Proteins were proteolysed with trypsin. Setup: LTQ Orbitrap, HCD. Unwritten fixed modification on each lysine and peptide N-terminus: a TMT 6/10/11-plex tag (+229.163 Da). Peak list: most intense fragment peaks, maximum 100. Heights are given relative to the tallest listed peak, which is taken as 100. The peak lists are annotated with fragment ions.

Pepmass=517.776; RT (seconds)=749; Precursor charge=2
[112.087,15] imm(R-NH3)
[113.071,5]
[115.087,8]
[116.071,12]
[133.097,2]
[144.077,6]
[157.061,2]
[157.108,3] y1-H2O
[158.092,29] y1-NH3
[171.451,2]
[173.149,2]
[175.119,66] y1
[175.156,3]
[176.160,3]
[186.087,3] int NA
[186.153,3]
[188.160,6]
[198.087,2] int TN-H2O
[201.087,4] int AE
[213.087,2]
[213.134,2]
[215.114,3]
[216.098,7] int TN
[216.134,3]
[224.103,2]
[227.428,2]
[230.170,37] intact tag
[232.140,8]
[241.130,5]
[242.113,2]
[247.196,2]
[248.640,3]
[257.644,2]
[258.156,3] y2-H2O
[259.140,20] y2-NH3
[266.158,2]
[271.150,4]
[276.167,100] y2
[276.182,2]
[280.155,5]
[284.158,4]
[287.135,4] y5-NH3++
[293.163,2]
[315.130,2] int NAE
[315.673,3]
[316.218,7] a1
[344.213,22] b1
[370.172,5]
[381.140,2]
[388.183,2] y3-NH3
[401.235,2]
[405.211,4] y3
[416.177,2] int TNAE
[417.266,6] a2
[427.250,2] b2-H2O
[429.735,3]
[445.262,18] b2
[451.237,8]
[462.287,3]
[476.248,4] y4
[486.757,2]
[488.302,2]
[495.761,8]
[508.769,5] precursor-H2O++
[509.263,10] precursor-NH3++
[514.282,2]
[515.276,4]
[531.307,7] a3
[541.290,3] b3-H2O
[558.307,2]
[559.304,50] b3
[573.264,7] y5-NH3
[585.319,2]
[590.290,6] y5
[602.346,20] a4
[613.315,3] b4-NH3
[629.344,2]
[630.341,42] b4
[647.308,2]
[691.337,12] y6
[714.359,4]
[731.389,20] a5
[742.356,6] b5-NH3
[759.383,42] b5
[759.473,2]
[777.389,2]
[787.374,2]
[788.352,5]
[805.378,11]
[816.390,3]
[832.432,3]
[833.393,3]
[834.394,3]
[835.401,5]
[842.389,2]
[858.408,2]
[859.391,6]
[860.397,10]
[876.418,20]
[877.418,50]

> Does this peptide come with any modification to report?
No reportable modification.

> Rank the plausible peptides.
NTNAETR (0.99)

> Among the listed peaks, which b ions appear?
b1, b2, b3, b4 and b5.

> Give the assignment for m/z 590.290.
The peak at m/z 590.290 belongs to y5, i.e. the last 5 residues (NAETR), charge 1+.

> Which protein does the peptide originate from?
RING-type E3 ubiquitin-protein ligase PPIL2 (PPIL2, Q13356), residues 199 to 205.